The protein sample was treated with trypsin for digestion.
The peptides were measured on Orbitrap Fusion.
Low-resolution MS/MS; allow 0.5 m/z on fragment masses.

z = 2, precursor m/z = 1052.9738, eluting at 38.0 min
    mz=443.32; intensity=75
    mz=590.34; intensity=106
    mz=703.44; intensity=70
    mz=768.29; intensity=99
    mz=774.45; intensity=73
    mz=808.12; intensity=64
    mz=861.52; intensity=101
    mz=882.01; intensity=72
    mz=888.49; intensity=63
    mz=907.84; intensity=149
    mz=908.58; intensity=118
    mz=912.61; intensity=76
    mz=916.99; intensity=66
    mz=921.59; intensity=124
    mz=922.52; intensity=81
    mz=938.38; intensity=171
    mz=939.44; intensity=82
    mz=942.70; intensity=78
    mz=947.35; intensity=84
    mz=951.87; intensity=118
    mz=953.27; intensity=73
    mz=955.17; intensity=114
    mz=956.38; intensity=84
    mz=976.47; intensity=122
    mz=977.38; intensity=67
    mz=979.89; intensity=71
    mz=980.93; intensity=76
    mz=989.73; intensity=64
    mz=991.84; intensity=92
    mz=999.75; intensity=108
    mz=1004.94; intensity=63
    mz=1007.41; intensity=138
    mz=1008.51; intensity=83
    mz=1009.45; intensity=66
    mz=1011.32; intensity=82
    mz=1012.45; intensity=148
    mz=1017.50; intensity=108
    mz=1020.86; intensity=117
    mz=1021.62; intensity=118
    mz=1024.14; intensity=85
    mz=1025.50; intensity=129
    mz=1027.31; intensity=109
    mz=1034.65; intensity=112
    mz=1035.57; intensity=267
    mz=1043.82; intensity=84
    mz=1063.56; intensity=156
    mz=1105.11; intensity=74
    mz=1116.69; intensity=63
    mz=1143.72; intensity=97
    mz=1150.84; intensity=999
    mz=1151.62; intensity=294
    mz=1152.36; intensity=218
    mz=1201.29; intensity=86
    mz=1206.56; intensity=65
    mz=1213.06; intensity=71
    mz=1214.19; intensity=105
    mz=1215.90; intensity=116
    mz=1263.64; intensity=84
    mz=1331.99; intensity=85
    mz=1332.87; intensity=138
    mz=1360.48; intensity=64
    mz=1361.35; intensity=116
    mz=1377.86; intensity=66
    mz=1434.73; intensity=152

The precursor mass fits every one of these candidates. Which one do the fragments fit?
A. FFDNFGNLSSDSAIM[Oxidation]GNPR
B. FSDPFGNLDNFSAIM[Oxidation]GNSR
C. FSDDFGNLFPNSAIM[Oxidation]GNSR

It is A, FFDNFGNLSSDSAIM[Oxidation]GNPR. Count the b and y ions that match: 14 for A, 1 for B and 2 for C.

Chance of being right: 99%
Interpreted peaks:
443.32  y4
590.34  y5
703.44  y6
774.45  y7
861.52  y8
938.38  b8-NH3
939.44  b8-NH3 iso1
976.47  y9
977.38  y9 iso1
1025.50  b9-NH3
1063.56  y10
1150.84  y11
1263.64  y12
1434.73  y14